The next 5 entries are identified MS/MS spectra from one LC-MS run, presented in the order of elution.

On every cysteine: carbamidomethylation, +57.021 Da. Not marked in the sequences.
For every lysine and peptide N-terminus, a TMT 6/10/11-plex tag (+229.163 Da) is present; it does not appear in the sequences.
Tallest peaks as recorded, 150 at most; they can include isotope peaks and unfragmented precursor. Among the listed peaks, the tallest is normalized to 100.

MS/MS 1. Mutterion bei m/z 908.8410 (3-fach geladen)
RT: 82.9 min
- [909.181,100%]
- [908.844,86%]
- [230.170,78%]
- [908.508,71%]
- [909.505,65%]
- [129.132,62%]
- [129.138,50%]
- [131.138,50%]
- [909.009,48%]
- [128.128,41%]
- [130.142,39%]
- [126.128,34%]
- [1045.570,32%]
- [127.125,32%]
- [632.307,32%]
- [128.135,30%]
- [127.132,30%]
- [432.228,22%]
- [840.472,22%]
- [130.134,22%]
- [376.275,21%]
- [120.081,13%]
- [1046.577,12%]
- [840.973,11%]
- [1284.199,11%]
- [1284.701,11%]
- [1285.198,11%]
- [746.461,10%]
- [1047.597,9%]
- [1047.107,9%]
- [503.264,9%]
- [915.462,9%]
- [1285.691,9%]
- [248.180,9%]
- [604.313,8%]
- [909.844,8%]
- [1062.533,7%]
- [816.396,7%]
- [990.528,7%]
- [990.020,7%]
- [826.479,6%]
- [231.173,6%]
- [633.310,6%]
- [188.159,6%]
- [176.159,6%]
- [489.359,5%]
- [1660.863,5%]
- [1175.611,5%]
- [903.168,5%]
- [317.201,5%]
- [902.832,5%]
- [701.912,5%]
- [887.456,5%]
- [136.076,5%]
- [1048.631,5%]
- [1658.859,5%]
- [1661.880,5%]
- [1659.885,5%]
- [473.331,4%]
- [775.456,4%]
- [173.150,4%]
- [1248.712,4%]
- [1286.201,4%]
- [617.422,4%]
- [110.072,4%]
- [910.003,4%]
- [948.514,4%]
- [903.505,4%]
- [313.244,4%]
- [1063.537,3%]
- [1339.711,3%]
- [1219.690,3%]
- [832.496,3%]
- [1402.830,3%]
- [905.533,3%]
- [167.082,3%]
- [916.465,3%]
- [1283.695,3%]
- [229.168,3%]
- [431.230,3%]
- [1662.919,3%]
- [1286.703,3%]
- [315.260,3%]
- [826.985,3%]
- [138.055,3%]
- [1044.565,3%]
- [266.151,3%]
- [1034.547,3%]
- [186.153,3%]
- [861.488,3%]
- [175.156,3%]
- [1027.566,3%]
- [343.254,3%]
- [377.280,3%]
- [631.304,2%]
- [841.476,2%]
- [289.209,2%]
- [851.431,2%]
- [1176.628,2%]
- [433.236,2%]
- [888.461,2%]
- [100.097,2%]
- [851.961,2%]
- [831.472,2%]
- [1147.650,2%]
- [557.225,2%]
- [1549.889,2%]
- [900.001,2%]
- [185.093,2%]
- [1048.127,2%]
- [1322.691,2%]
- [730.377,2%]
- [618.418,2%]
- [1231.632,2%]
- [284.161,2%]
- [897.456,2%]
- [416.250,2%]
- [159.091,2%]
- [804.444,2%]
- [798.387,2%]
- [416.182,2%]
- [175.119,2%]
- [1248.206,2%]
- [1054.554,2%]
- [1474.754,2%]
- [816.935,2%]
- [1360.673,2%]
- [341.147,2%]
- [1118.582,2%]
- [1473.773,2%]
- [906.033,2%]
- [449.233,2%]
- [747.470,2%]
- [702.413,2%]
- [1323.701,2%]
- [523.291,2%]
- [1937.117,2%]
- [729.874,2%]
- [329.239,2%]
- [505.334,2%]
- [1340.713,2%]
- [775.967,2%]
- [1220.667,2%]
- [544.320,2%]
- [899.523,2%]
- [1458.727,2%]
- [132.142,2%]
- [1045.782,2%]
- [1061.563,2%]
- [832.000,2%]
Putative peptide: SDAEPSVFLFKPSDEQLK (confident)
Annotation: 376.275 y1, 489.359 y2, 617.422 y3, 746.461 y4, 861.488 y5, 948.514 y6, 1045.570 y7, 523.291 y7++, 1402.830 y8, 701.912 y8++, 1549.889 y9, 775.456 y9++, 832.000 y10++, 905.533 y11++, 1047.107 y14++, 317.201 b1, 432.228 b2, 503.264 b3, 632.307 b4, 816.396 b6, 915.462 b7, 1062.533 b8, 1175.611 b9, 1322.691 b10, 840.472 b11++, 990.020 b14++, 1054.554 b15++, 1118.582 b16++, 1027.566 y7-H2O, 798.387 b6-H2O, 897.456 b7-H2O, 1662.919 b11-NH3, 831.472 b11-H2O++, 289.209 a1, 604.313 a4, 902.832 parent-H2O+++, 908.844 parent+++, 167.082 int. PS-H2O, 185.093 int. PS, 266.151 int. PSV-H2O, 284.161 int. PSV, 431.230 int. PSVF, 505.334 int. FK, 618.418 int. LFK, 120.081 imm. F, 230.170 intact tag, 126.128 reporter, 127.125 reporter, 127.132 reporter, 128.128 reporter, 128.135 reporter, 129.132 reporter, 129.138 reporter, 130.134 reporter, 130.142 reporter, 131.138 reporter, 132.142 reporter M+1, 231.173 intact tag M+1, 377.280 y1 M+1, 633.310 b4 M+1, 702.413 y8++ M+1, 747.470 y4 M+1, 840.973 b11++ M+1, 841.476 b11++ M+2, 903.168 parent-H2O+++ M+1, 903.505 parent-H2O+++ M+2, 906.033 y11++ M+1, 909.181 parent+++ M+1, 916.465 b7 M+1, 990.528 b14++ M+1, 1046.577 y7 M+1, 1063.537 b8 M+1, 1323.701 b10 M+1

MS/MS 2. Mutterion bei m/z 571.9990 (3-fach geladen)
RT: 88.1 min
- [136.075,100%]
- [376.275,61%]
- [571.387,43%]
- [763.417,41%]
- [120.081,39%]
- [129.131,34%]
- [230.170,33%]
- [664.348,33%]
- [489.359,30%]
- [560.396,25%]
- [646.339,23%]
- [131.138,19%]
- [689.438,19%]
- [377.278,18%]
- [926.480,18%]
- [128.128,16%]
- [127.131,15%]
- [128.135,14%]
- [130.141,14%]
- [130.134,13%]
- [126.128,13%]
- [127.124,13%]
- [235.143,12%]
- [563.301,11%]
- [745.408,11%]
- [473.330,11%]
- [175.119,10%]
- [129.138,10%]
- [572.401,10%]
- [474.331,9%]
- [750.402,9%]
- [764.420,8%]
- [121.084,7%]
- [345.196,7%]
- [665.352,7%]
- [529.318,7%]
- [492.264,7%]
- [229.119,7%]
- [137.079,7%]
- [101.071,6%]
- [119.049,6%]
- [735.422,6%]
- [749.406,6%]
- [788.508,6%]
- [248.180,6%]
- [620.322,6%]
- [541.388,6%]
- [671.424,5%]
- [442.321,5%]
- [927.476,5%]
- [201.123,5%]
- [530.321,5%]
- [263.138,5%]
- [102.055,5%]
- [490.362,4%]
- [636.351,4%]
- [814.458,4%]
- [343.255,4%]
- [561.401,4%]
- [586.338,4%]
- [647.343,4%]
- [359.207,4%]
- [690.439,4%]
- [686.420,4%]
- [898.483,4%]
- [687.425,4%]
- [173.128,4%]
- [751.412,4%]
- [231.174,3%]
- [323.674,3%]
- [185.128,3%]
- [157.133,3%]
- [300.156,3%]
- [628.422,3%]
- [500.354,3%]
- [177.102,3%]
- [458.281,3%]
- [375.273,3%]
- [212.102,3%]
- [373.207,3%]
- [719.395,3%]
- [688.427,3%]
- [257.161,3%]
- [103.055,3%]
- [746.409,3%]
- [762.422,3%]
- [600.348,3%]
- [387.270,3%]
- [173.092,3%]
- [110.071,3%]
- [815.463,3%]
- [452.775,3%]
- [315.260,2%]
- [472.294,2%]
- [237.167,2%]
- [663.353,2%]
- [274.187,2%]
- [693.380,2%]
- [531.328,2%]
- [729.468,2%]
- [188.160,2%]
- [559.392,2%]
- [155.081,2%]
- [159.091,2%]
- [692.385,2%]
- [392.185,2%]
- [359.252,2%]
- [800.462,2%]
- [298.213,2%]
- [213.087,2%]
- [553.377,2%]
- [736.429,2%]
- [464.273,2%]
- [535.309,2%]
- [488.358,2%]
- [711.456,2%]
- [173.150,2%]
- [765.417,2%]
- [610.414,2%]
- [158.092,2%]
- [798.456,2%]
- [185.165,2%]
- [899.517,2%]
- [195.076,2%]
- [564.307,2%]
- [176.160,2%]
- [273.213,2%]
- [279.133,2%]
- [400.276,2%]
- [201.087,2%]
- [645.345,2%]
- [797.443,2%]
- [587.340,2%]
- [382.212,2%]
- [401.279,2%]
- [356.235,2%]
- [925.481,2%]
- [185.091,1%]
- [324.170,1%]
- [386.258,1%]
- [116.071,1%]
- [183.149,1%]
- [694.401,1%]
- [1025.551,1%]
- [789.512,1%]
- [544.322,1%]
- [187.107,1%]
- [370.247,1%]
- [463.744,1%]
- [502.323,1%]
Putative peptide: DFATVYVEAIK (confident)
Annotation: 376.275 y1, 489.359 y2, 560.396 y3, 689.438 y4, 788.508 y5, 345.196 b1, 492.264 b2, 563.301 b3, 664.348 b4, 763.417 b5, 926.480 b6, 1025.551 b7, 359.252 y1-NH3, 671.424 y4-H2O, 646.339 b4-H2O, 745.408 b5-H2O, 464.273 a2, 535.309 a3, 636.351 a4, 735.422 a5, 898.483 a6, 155.081 int. AT-H2O, 157.133 int. AI-CO, 173.092 int. AT, 173.128 int. TV-CO, 185.128 int. AI, 201.087 int. EA, 201.123 int. TV, 229.119 int. VE, 235.143 int. VY-CO, 263.138 int. VY, 300.156 int. VEA, 102.055 imm. E, 120.081 imm. F, 136.075 imm. Y, 230.170 intact tag, 126.128 reporter, 127.124 reporter, 127.131 reporter, 128.128 reporter, 128.135 reporter, 129.131 reporter, 129.138 reporter, 130.134 reporter, 130.141 reporter, 131.138 reporter, 121.084 imm. F M+1, 137.079 imm. Y M+1, 231.174 intact tag M+1, 377.278 y1 M+1, 490.362 y2 M+1, 561.401 y3 M+1, 564.307 b3 M+1, 647.343 b4-H2O M+1, 665.352 b4 M+1, 690.439 y4 M+1, 736.429 a5 M+1, 746.409 b5-H2O M+1, 764.420 b5 M+1, 765.417 b5 M+2, 789.512 y5 M+1, 927.476 b6 M+1

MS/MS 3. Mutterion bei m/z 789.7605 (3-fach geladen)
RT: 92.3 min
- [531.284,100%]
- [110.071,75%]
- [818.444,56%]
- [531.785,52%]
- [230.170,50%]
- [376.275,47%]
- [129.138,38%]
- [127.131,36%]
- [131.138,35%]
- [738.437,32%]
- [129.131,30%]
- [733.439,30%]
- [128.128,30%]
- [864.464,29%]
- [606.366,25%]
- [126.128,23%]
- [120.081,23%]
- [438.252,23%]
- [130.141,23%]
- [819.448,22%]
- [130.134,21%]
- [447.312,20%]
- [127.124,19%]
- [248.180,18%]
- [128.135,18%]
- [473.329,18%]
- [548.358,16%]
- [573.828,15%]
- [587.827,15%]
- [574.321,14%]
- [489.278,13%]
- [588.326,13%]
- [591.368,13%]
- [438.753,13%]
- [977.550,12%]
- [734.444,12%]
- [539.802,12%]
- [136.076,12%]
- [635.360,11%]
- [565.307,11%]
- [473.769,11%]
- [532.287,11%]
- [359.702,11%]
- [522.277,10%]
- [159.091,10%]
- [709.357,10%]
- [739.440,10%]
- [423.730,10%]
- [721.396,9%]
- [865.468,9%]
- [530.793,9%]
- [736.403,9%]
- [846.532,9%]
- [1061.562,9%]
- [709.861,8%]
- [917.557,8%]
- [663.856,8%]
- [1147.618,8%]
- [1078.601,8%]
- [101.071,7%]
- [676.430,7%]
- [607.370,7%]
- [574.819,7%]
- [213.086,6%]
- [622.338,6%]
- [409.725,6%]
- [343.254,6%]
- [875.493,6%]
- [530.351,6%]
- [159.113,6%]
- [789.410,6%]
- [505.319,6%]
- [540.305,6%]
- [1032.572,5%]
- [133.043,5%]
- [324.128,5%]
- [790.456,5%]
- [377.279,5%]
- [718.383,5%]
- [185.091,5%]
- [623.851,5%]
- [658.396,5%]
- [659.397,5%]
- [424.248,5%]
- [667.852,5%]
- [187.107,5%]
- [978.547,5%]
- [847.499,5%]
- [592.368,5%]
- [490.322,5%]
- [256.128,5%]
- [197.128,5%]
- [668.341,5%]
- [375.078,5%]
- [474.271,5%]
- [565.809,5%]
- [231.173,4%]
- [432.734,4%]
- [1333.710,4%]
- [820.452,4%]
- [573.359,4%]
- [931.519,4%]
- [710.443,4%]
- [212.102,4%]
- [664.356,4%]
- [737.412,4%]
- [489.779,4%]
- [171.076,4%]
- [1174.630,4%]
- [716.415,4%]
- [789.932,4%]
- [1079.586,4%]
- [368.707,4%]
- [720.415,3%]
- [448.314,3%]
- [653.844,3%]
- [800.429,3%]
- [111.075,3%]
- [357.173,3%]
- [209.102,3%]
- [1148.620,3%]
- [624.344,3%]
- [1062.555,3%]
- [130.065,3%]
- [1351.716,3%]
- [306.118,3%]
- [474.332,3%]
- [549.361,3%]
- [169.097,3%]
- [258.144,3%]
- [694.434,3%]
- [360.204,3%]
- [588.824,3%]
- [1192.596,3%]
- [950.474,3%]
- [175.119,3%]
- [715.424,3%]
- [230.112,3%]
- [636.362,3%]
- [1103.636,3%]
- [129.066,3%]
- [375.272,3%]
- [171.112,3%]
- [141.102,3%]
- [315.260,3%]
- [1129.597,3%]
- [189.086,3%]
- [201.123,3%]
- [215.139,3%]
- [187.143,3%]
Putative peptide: LFTFHADICTLPDTEK at M+1 (fairly confident)
Annotation: 376.275 y1, 505.319 y2, 606.366 y3, 721.396 y4, 818.444 y5, 409.725 y5++, 931.519 y6, 1032.572 y7, 1192.596 y8, 343.254 b1, 490.322 b2, 591.368 b3, 738.437 b4, 875.493 b5, 438.252 b5++, 473.769 b6++, 1061.562 b7, 531.284 b7++, 1174.630 b8, 587.827 b8++, 667.852 b9++, 800.429 y5-H2O, 573.359 b3-H2O, 720.415 b4-H2O, 522.277 b7-H2O++, 709.357 b10-H2O++, 315.260 a1, 710.443 a4, 847.499 a5, 185.091 int. PD-CO, 187.143 int. TL-CO, 197.128 int. TL-H2O, 209.102 int. HA, 213.086 int. PD, 215.139 int. TL, 324.128 int. HAD, 110.071 imm. H, 120.081 imm. F, 133.043 imm. C(cam), 230.170 intact tag, 126.128 reporter, 127.124 reporter, 127.131 reporter, 128.128 reporter, 128.135 reporter, 129.131 reporter, 129.138 reporter, 130.134 reporter, 130.141 reporter, 131.138 reporter, 111.075 imm. H M+1, 231.173 intact tag M+1, 377.279 y1 M+1, 438.753 b5++ M+1, 474.271 b6++ M+1, 531.785 b7++ M+1, 532.287 b7++ M+2, 588.326 b8++ M+1, 588.824 b8++ M+2, 592.368 b3 M+1, 607.370 y3 M+1, 709.861 b10-H2O++ M+1, 739.440 b4 M+1, 819.448 y5 M+1, 820.452 y5 M+2

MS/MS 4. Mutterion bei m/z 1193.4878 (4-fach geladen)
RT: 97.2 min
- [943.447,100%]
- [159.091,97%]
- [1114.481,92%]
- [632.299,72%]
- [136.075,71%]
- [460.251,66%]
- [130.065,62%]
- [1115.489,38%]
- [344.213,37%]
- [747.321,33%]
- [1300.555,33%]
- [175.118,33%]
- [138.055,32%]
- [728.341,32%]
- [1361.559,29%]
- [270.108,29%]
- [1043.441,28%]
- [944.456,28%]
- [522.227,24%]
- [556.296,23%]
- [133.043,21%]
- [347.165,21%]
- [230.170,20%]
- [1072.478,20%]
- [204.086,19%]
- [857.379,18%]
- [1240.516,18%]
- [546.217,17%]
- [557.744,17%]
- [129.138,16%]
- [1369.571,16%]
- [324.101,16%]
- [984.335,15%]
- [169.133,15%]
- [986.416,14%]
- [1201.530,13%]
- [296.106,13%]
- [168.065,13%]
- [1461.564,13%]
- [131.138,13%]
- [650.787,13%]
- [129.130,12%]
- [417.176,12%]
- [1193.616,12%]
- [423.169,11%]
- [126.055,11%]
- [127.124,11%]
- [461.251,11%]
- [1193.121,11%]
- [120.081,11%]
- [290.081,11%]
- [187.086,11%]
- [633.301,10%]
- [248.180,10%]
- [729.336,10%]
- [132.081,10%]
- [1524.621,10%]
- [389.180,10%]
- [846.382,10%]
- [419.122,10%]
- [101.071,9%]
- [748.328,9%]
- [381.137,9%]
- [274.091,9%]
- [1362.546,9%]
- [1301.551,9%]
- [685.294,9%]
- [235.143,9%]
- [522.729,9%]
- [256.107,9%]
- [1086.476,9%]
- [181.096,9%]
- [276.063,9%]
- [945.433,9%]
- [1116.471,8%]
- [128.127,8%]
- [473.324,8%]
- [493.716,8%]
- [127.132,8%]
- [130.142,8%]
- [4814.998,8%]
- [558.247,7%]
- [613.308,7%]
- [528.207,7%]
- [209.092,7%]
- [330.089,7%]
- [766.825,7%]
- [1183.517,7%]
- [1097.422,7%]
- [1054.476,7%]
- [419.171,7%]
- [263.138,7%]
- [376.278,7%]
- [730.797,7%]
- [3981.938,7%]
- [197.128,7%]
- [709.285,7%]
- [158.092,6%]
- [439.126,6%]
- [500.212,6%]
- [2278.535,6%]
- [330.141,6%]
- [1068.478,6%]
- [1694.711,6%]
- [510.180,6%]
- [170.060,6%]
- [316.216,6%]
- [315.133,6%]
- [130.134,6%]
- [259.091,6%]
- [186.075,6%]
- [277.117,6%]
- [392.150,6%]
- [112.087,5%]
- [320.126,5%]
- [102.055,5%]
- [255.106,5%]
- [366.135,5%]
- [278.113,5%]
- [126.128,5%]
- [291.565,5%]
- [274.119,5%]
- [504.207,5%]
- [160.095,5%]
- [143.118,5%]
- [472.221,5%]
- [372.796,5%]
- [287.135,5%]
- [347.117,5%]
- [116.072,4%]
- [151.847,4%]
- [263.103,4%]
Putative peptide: NPDGDEEGAWCYVADQPGDFEYCDLNYCEEPVDGDLGDR (confident)
Annotation: 175.118 y1, 347.165 y3, 460.251 y4, 632.299 y6, 747.321 y7, 846.382 y8, 943.447 y9, 472.221 y9++, 1072.478 y10, 1201.530 y11, 1361.559 y12, 1524.621 y13, 344.213 b1, 556.296 b3, 613.308 b4, 728.341 b5, 857.379 b6, 986.416 b7, 1043.441 b8, 1114.481 b9, 1300.555 b10, 158.092 y1-NH3, 330.141 y3-NH3, 1054.476 y10-H2O, 1183.517 y11-H2O, 316.216 a1, 169.133 int. PV-CO, 197.128 int. PV, 235.143 int. YV-CO, 259.091 int. EE, 263.103 int. DF, 263.138 int. YV, 270.108 int. PDG, 276.063 int. CD, 277.117 int. FE, 278.113 int. NY, 290.081 int. CE, 296.106 int. CY-CO, 324.101 int. CY, 347.117 int. WC, 417.176 int. PGDF, 419.122 int. CEE, 423.169 int. CYV, 439.126 int. YCD, 510.180 int. WCY, 546.217 int. PGDFE, 709.285 int. PGDFEY, 101.071 imm. Q, 102.055 imm. E, 112.087 imm. R-NH3, 120.081 imm. F, 133.043 imm. C(cam), 136.075 imm. Y, 159.091 imm. W, 230.170 intact tag, 126.128 reporter, 127.124 reporter, 127.132 reporter, 128.127 reporter, 129.130 reporter, 129.138 reporter, 130.134 reporter, 130.142 reporter, 131.138 reporter, 160.095 imm. W M+1, 461.251 y4 M+1, 633.301 y6 M+1, 748.328 y7 M+1, 944.456 y9 M+1, 1115.489 b9 M+1, 1301.551 b10 M+1

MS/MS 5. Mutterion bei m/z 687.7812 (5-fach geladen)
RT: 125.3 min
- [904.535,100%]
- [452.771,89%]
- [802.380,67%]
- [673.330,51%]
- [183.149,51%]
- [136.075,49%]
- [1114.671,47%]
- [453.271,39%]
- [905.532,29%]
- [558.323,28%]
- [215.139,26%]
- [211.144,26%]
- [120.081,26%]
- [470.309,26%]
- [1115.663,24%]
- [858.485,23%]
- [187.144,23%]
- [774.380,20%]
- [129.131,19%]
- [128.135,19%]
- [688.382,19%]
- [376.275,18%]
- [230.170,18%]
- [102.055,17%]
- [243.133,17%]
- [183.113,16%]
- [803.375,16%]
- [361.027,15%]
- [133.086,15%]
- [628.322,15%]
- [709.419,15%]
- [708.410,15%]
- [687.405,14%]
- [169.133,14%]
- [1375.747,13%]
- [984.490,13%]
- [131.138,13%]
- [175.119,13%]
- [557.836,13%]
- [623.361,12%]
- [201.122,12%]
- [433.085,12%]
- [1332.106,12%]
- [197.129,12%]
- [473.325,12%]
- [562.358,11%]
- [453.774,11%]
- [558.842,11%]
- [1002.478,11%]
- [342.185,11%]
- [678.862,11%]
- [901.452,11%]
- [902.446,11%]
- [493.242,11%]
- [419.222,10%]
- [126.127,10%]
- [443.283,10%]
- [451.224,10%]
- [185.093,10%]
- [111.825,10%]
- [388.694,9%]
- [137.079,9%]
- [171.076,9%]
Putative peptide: GGVDDEVTLSAYITIALLEMPLPVTHPVVR (fairly confident)
Annotation: 175.119 y1, 470.309 y4, 708.410 y6, 904.535 y8, 452.771 y8++, 1114.671 y10, 557.836 y10++, 623.361 y11++, 443.283 b3, 673.330 b5, 802.380 b6, 901.452 b7, 1002.478 b8, 678.862 y12-H2O++, 984.490 b8-H2O, 774.380 a6, 169.133 int. PV-CO, 183.113 int. VT-H2O, 183.149 int. PL-CO, 187.144 int. TL-CO, 197.129 int. PV, 201.122 int. VT, 211.144 int. PL, 215.139 int. TL, 243.133 int. LE, 342.185 int. MPL, 102.055 imm. E, 136.075 imm. Y, 230.170 intact tag, 126.127 reporter, 128.135 reporter, 129.131 reporter, 131.138 reporter, 137.079 imm. Y M+1, 453.271 y8++ M+1, 453.774 y8++ M+2, 905.532 y8 M+1

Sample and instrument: Species of origin: Bos taurus. The sample: strain: Holstein; material: blood plasma. Digestion of the proteins employed trypsin. The mass spectrometer was Q Exactive Plus.